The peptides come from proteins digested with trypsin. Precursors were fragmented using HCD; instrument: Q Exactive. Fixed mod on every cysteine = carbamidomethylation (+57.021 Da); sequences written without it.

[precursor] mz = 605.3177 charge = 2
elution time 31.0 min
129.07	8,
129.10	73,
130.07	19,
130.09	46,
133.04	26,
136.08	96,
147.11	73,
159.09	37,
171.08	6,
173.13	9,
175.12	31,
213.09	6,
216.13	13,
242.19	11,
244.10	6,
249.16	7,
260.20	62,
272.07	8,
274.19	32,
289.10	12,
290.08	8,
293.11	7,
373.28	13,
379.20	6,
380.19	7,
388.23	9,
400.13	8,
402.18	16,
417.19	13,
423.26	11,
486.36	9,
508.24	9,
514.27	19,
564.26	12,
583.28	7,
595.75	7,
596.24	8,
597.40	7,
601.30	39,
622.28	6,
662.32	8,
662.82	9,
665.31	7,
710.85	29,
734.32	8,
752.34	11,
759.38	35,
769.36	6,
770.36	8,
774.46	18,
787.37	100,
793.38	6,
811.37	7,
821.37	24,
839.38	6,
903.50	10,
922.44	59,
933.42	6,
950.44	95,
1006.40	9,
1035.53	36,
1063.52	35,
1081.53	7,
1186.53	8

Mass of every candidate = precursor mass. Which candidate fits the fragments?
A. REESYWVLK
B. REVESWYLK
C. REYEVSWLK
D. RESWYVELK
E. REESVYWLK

REVESWYLK, listed as B.

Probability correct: 0.99
Ions assigned: 129.10 [y1-H2O] | 130.09 [y1-NH3] | 136.08 [immonium Y] | 147.11 [y1] | 159.09 [immonium W] | 242.19 [y2-H2O] | 260.20 [y2] | 423.26 [y3] | 514.27 [b4] | 583.28 [b5-H2O] | 601.30 [b5] | 759.38 [a6] | 769.36 [b6-H2O] | 787.37 [b6] | 922.44 [a7] | 933.42 [b7-NH3] | 950.44 [b7] | 1035.53 [a8] | 1063.52 [b8]